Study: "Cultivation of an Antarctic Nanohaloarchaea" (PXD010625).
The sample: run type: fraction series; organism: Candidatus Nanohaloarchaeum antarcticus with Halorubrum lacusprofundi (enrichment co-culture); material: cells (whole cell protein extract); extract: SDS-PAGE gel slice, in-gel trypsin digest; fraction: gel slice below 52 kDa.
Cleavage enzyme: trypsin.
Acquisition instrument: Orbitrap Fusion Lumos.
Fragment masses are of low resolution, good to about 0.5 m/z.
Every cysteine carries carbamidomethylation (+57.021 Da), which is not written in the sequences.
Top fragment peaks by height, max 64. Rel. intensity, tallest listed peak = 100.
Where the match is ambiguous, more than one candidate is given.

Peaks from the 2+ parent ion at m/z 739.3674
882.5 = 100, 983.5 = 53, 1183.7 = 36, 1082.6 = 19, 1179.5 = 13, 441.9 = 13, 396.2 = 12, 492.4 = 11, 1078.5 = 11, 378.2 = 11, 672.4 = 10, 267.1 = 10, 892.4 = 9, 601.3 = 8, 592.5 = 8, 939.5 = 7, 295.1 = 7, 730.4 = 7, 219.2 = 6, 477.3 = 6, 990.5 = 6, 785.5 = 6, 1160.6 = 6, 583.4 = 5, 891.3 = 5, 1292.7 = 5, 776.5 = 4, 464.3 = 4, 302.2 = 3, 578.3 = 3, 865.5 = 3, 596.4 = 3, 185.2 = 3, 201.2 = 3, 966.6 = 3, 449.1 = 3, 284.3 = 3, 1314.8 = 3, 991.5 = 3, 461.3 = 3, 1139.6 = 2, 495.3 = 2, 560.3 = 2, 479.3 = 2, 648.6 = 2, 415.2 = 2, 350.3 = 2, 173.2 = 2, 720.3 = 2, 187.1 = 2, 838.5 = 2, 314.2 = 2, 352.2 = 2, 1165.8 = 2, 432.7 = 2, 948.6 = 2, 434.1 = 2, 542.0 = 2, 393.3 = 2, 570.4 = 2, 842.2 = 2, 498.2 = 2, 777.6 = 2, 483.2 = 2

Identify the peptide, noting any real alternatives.
1. YMTVTPIAHTMGR - 0.99

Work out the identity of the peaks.
ion	m/z
y8	882.5
y9	983.5
y11	1183.7
y10	1082.6
y8^2	441.9
b3	396.2
y9^2	492.4
b3-18	378.2
y6	672.4
a2	267.1
y5	601.3
y11^2	592.5
b2	295.1
p-18^2	730.4
b4-18	477.3
y7	785.5
y4	464.3
b5-18	578.3
y8-17	865.5
b5	596.4
y9-17	966.6
y12	1314.8
b4	495.3

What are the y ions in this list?
y4, y5, y6, y7, y8, y9, y10, y11 and y12.

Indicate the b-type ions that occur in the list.
b2, b3, b4 and b5.

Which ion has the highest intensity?
The peak at m/z 882.5 comes from y8, that is, the last 8 residues (PIAHTMGR), charge 1+.